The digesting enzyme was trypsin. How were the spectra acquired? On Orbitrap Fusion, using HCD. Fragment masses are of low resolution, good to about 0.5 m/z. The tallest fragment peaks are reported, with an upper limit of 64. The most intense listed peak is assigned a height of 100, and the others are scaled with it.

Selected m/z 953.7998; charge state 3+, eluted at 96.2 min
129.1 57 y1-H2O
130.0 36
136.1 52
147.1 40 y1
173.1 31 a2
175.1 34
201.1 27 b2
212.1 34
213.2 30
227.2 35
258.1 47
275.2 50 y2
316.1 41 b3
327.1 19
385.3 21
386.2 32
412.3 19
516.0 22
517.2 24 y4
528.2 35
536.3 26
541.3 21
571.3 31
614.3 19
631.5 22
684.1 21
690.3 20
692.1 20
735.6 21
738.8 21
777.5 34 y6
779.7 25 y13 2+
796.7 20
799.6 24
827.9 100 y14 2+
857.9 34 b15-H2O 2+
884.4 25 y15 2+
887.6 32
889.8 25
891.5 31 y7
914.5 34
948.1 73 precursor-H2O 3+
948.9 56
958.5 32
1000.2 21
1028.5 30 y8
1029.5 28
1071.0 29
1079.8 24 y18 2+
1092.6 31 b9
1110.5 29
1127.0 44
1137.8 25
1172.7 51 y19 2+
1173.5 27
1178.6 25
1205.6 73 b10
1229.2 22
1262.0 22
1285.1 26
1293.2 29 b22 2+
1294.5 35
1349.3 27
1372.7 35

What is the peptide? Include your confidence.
{"EADLSWKDFLPEGEDVHNFLLEQK": "98%"}

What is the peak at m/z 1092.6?
m/z 1092.6 corresponds to b9, i.e. the first 9 residues (EADLSWKDF), charge 1+.

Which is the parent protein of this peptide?
Eukaryotic translation initiation factor 4 gamma 3 (EIF4G3, O43432), residues 1378 to 1401.

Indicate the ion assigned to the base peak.
Ion y14 2+ is the peak at m/z 827.9: the last 14 residues (PEGEDVHNFLLEQK), charge 2+.

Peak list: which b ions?
b2, b3, b9, b10 and b22.